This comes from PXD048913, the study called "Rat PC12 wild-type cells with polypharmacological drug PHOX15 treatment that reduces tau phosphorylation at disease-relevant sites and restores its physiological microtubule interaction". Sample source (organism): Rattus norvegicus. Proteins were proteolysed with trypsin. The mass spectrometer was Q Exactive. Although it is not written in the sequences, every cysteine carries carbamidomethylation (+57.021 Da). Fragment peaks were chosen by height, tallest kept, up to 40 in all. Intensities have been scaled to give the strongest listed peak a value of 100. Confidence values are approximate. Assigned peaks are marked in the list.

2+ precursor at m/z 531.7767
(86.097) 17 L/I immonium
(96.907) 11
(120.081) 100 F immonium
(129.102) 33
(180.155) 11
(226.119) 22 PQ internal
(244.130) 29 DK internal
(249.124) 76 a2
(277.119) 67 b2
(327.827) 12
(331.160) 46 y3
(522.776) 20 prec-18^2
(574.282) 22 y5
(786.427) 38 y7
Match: FEVLDKPQS
Estimated probability: 90%
Mods: none | Chemical formula: C48H75N11O16 | Monoisotopic mass: 1061.5393 Da | Precursor error: -0.4 ppm | Matched intensity: 87% | Backbone bonds with an ion: 3 of 8 | Protein match: ATP synthase peripheral stalk subunit F6, mitochondrial (Atp5pf, P21571) | Residues: 100-108 | Protein's organism: Rattus norvegicus